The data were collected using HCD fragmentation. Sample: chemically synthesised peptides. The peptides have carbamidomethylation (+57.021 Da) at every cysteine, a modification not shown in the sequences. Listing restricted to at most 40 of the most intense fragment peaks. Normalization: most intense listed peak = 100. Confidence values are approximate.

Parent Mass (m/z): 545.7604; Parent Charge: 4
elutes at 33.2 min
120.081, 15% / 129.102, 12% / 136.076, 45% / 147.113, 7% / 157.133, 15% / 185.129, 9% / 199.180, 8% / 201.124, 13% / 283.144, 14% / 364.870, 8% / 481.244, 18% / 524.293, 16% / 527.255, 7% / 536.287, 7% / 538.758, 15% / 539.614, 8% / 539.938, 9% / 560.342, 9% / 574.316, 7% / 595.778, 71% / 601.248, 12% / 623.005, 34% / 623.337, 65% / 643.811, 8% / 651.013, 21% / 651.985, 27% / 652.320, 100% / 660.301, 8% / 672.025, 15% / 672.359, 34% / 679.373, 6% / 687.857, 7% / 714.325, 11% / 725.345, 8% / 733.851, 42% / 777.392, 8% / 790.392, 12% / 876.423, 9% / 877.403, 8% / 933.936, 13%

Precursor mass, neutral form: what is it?
M = (m/z − 1.00728) × 4 = 2179.012 Da.

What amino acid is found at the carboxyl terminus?
R, arginine.

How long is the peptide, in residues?
18 residues long.

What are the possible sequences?
LAEDGDLYLNDYCHRGLR, 0.99

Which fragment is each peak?
136.08: immonium Y, 157.13: a2, 185.13: b2, 481.24: y7^2, 538.76: y8^2, 595.78: y9^2, 601.25: b6, 643.81: y10-17^2, 652.32: y10^2, 714.33: b7, 725.35: y11-17^2, 733.85: y11^2, 790.39: y12^2, 876.42: y14^2, 877.40: b8, 933.94: y15^2

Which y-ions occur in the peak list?
y7, y8, y9, y10, y11, y12, y14 and y15.

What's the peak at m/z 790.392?
m/z 790.392 is identified as y12^2, representing the last 12 residues (LYLNDYCHRGLR), charge 2+.

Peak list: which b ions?
b2, b6, b7 and b8.